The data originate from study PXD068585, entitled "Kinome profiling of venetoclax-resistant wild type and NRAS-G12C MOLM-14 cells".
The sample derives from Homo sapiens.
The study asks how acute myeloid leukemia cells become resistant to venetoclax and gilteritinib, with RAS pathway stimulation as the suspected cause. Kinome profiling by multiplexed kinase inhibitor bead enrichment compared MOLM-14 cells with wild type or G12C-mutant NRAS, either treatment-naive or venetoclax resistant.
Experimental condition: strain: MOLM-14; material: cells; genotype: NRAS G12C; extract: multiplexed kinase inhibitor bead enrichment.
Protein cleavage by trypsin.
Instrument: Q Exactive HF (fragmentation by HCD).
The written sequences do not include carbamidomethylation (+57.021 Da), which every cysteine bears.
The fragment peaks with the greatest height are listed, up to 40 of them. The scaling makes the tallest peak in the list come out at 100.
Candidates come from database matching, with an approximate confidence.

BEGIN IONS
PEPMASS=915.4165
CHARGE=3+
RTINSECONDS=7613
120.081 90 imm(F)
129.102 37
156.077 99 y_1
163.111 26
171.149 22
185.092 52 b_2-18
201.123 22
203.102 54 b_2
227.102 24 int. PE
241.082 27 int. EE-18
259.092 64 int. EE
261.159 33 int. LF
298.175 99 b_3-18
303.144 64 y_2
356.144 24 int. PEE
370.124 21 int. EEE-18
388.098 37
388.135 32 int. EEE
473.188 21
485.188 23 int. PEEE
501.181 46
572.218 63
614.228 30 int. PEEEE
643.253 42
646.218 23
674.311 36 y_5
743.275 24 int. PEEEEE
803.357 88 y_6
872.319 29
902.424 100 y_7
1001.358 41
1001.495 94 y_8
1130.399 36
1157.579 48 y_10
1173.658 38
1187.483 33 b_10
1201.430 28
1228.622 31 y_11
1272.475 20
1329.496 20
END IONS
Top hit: TTIPEEEEEEEEAAGVVVEEELFH
Confidence in the match: very likely
Lower-ranked matches: none close
Chemical formula: C118H178N26O49 | Calculated monoisotopic mass: 2743.2236 Da | Precursor mass error: +1.5 ppm | Matched intensity: 68% | Backbone bonds with an ion: 10 of 23 | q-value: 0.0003 | Source protein: Lamin-B1 (LMNB1, P20700) | Location: 548-571 | Precursor neutral mass: 2743.228 Da | Cleavage: one end was not made by the enzyme | Order not fixed by the main ion series: I3-E10, E11-A13, G15-V16, E20-L22